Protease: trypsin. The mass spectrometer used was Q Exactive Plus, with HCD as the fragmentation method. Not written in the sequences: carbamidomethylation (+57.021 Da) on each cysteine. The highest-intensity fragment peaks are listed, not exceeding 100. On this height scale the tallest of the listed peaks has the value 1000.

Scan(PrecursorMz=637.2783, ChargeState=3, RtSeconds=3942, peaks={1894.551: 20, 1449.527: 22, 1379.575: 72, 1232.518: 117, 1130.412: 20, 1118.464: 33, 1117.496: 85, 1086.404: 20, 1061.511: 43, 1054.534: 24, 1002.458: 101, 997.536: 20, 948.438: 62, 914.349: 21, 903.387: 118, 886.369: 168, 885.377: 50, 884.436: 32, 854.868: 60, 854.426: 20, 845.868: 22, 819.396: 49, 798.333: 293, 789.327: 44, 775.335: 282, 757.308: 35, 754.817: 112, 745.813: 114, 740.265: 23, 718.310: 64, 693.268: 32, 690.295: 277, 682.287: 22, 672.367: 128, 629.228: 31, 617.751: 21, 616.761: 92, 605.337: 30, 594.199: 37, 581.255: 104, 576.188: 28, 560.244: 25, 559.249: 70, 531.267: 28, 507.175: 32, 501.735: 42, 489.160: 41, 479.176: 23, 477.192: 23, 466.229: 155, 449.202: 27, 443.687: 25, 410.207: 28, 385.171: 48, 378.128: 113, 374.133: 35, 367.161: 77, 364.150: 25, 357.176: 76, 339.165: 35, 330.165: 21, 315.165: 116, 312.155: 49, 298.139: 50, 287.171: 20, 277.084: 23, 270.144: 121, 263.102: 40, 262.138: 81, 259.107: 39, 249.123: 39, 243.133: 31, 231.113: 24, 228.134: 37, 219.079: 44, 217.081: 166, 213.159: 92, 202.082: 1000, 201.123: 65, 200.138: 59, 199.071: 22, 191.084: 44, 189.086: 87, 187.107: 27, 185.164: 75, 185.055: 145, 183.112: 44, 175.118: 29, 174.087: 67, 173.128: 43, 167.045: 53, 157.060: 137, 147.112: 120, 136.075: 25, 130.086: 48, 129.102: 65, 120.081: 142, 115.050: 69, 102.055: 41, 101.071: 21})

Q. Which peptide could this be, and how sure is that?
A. SNLSEFDDVQGHDGFDK, probability 99%

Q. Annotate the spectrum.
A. 202.082 is b2+, 798.333 is y14++, 775.335 is y7+, 690.295 is y12++, 886.369 is y8-NH3+, 217.081 is internal SE, 466.229 is y4+, 185.055 is b2-NH3+, 120.081 is imm F, 147.112 is y1+, 903.387 is y8+, 1232.518 is y11+, 315.165 is b3+, 745.813 is y13-H2O++, 378.128 is internal FDD, 754.817 is y13++, 581.255 is y5+, 1002.458 is y9+, 616.761 is y11++, 189.086 is internal SE-CO, 1117.496 is y10+, 262.138 is y2+, 1379.575 is y12+, 559.249 is y10++, 174.087 is a2+, 129.102 is y1-H2O+, 201.123 is internal LS, 718.310 is y6+, 854.868 is y15++, 200.138 is internal NL-CO, 885.377 is y8-H2O+, 298.139 is b3-NH3+, 312.155 is internal LSE-H2O, 385.171 is b4-NH3+, 130.086 is y1-NH3+, 183.112 is internal LS-H2O, 789.327 is y14-H2O++, 173.128 is internal LS-CO, 501.735 is y9++, 102.055 is imm E, 263.102 is internal FD, 228.134 is internal NL, 1118.464 is b10-NH3+, 507.175 is internal EFDD, 449.202 is y4-NH3+, 443.687 is y8-NH3++, 364.150 is internal SEF, 479.176 is internal SEFD, 199.071 is internal SE-H2O, 845.868 is y15-H2O++, 101.071 is imm Q, 330.165 is internal LSE, 287.171 is a3+

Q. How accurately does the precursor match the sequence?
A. The deviation from the calculated m/z of 637.2781 is +0.2 ppm.

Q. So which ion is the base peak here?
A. The signal at m/z 202.082 is annotated b2+: the first 2 residues (SN), charge 1+.

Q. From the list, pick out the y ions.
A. y1, y2, y4, y5, y6, y7, y8, y9, y10, y11, y12, y13, y14 and y15.